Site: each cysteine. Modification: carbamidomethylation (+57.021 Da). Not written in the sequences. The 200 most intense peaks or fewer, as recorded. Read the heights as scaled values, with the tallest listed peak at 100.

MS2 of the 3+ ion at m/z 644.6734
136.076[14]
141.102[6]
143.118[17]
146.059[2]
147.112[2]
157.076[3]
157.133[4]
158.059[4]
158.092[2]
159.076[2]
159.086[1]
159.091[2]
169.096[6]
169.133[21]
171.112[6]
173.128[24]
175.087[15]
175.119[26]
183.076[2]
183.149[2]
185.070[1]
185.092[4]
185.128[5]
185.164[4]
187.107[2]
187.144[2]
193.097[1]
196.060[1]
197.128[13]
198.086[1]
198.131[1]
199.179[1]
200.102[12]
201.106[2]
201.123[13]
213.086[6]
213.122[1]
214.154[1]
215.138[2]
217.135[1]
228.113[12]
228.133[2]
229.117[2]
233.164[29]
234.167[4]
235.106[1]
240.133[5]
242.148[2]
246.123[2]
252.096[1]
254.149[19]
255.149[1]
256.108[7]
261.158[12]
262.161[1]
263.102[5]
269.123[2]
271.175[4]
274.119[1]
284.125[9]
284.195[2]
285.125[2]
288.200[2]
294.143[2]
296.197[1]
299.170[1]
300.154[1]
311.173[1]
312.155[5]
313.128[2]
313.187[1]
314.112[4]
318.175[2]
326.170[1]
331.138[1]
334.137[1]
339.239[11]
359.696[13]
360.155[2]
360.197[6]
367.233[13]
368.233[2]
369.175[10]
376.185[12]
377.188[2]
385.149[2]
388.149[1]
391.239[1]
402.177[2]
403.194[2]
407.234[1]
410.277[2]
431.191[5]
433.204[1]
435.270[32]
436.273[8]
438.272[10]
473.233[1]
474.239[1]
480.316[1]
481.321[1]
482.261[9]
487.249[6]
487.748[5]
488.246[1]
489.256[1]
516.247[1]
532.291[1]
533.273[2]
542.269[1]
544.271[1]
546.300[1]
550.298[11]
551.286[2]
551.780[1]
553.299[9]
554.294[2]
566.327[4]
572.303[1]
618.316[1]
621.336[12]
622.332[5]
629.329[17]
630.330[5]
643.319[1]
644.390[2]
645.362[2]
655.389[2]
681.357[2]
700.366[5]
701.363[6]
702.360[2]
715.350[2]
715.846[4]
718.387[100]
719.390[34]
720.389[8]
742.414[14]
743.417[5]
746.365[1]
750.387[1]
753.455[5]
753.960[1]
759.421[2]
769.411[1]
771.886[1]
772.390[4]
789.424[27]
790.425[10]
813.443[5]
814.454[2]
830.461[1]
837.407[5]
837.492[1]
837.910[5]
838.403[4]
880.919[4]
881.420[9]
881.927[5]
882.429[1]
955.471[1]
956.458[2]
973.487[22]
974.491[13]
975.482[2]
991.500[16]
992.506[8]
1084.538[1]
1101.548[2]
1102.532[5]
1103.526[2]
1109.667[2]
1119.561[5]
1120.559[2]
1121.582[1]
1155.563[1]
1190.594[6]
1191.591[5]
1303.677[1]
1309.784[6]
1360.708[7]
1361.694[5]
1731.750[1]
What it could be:
- IFDPVGLAQW[Oxidation]APADFLR (prob. 0.90)
Theoretical neutral mass: 1930.9941 Da; Matched intensity: 71%; Bonds covered: 14 of 16; Protein: Fucoxanthin chlorophyll a/c protein, deviant (PHATRDRAFT_48798, B7G8E5); Neutral mass: 1930.998 Da
Assigned peaks:
| m/z | ion |
|---|---|
| 175.119 | y1 +R |
| 288.200 | y2 +L |
| 435.270 | y3 +F |
| 550.298 | y4 +D |
| 621.336 | y5 +A |
| 311.173 | y5++ |
| 718.387 | y6 +P |
| 359.696 | y6++ |
| 789.424 | y7 +A |
| 991.500 | y8 +W[Oxidation] |
| 1119.561 | y9 +Q |
| 1190.594 | y10 +A |
| 1303.677 | y11 +L |
| 1360.708 | y12 +G |
| 261.158 | b2 +IF |
| 376.185 | b3 +D |
| 572.303 | b5 +PV |
| 629.329 | b6 +G |
| 742.414 | b7 +L |
| 813.443 | b8 +A |
| 158.092 | y1-NH3 |
| 271.175 | y2-NH3 |
| 532.291 | y4-H2O |
| 533.273 | y4-NH3 |
| 701.363 | y6-NH3 |
| 772.390 | y7-NH3 |
| 973.487 | y8-H2O |
| 487.249 | y8-H2O++ |
| 1101.548 | y9-H2O |
| 1102.532 | y9-NH3 |
| 554.294 | b5-H2O |
| 233.164 | a2 |
| 141.102 | internal AP-CO |
| 143.118 | internal GL-CO |
| 157.133 | internal LA-CO |
| 169.096 | internal AP |
| 169.133 | internal PV-CO |
| 171.112 | internal GL |
| 185.092 | internal DP-CO |
| 185.128 | internal LA |
| 197.128 | internal PV |
| 200.102 | internal AQ |
| 213.086 | internal DP |
| 235.106 | internal FD-CO |
| 240.133 | internal APA |
| 242.148 | internal GLA |
| 246.123 | internal W[Oxidation]A-CO |
| 254.149 | internal PVG |
| 263.102 | internal FD |
| 274.119 | internal W[Oxidation]A |
| 284.125 | internal PAD |
| 312.155 | internal DPV |
| 313.187 | internal LAQ |
| 331.138 | internal QW[Oxidation] |
| 334.137 | internal ADF |
| 360.155 | internal FDP |
| 367.233 | internal PVGL |
| 369.175 | internal DPVG |
| 402.177 | internal AQW[Oxidation] |
| 431.191 | internal PADF |
| 438.272 | internal PVGLA |
| 566.327 | internal PVGLAQ |
| 159.091 | imm W |
| 198.131 | internal PV isotope |
| 201.106 | internal AQ isotope |
| 234.167 | a2 isotope |
| 262.161 | b2 isotope |
| 360.197 | y6++ isotope |
| 368.233 | internal PVGL isotope |
| 377.188 | b3 isotope |
| 436.273 | y3 isotope |
| 487.748 | y8-H2O++ isotope |
| 488.246 | y8-H2O++ 2nd isotope |
| 630.330 | b6 isotope |
| 702.360 | y6-NH3 isotope |
| 719.390 | y6 isotope |
| 720.389 | y6 2nd isotope |
| 743.417 | b7 isotope |
| 790.425 | y7 isotope |
| 974.491 | y8-H2O isotope |
| 992.506 | y8 isotope |
| 1103.526 | y9-NH3 isotope |
| 1120.559 | y9 isotope |
| 1191.591 | y10 isotope |

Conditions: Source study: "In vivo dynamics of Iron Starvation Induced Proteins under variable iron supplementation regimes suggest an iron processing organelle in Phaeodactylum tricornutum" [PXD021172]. Sample: Phaeodactylum tricornutum. Recorded for this sample: material: cells. enzyme=trypsin. Spectra were acquired on Q Exactive Plus.